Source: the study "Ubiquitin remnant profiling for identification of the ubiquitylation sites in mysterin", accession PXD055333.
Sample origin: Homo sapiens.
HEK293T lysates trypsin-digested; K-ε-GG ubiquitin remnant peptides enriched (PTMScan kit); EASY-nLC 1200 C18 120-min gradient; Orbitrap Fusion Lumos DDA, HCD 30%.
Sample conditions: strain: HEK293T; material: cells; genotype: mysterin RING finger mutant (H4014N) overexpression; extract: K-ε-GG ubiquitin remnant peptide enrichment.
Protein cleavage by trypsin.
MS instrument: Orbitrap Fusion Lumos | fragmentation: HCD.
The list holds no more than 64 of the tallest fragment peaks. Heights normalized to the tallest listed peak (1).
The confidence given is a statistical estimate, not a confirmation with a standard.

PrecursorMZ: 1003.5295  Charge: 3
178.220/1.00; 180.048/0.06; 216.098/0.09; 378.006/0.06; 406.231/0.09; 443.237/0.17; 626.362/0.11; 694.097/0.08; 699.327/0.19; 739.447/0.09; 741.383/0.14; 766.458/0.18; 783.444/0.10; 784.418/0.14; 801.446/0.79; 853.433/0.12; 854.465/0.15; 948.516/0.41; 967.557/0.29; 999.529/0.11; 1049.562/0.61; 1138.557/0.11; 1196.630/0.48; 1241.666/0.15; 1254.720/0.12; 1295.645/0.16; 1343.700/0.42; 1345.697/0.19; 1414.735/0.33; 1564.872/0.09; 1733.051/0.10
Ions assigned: 406.231 -> y4 | 801.446 -> y8 | 948.516 -> y9 +F | 1049.562 -> y10 +T | 1196.630 -> y11 +F | 1343.700 -> y12 +F | 1414.735 -> y13 +A | 626.362 -> b5 | 739.447 -> b6 +L | 854.465 -> b7 +D | 967.557 -> b8 +L | 741.383 -> b14++ | 1345.697 -> b25++ | 783.444 -> y8-H2O | 784.418 -> y8-NH3
What it could be: {"IAQK(gg)ALDLPSSGEGLAFFTFPNIASATK": "strong, 90%"}
Mods: a diglycine remnant of ubiquitin on K4
Elemental formula: C137H214N34O42
Explained intensity: 61%
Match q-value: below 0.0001
Protein: Heme oxygenase 1 (HMOX1, P09601)
Protein positions: 150-177
Protein's organism: Homo sapiens
Observed mass: 3007.567 Da
Residues whose order the peaks leave open: I1-A5, P9-G14, P21-A24, A26-K28